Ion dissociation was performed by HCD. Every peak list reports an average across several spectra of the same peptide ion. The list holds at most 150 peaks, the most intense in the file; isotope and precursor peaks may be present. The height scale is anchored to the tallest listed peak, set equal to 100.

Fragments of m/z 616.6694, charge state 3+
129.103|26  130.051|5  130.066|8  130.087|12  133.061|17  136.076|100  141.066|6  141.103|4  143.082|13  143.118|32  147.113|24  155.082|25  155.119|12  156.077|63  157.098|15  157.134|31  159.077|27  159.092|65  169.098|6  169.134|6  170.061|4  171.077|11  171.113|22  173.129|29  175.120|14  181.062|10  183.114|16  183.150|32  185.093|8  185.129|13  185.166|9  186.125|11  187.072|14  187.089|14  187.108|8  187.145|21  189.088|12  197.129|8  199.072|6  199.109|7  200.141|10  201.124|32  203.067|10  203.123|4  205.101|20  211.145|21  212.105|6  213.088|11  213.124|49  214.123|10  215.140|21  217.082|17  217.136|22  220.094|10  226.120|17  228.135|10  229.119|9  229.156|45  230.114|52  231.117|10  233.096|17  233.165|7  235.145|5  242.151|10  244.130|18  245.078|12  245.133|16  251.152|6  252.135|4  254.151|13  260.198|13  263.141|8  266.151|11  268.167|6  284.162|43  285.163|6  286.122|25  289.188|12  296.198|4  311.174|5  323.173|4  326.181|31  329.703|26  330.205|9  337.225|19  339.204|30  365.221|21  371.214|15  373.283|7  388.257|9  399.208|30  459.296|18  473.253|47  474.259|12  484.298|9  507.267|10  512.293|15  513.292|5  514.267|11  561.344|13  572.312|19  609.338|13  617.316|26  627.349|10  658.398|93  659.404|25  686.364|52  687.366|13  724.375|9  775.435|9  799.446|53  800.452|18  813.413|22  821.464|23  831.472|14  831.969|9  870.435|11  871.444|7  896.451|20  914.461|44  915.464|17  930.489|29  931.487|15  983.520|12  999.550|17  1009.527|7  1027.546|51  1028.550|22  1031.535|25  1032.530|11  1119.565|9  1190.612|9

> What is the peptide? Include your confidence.
  DALERLDTLYPGMILK - high, 99%

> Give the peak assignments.
- 136.076: imm(Y)
- 658.398: y6
- 1027.546: b9
- 914.461: b8
- 399.208: PGMI internal
- 159.077: a2
- 129.103: y1-H2O
- 329.703: y6^2
- 659.404: y6 M+1
- 286.122: PGM internal
- 147.113: y1
- 821.464: y7
- 1028.550: b9 M+1
- 813.413: b7
- 187.145: y3^2
- 896.451: b8-H2O
- 915.464: b8 M+1
- 999.550: a9
- 512.293: PGMIL internal
- 187.072: b2
- 831.472: y14^2
- 260.198: y2
- 561.344: y5
- 130.087: y1-NH3
- 514.267: ERLD internal
- 330.205: y6^2 M+1
- 831.969: y14^2 M+1
- 1190.612: b10
- 1009.527: b9-H2O
- 373.283: y3
- 513.292: PGMIL internal M+1

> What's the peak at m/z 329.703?
m/z: 329.703 | Ion: y6^2 | Description: the last 6 residues (PGMILK), charge 2+

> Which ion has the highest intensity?
Ion: imm(Y). m/z: 136.076. Corresponds to the immonium ion of tyrosine.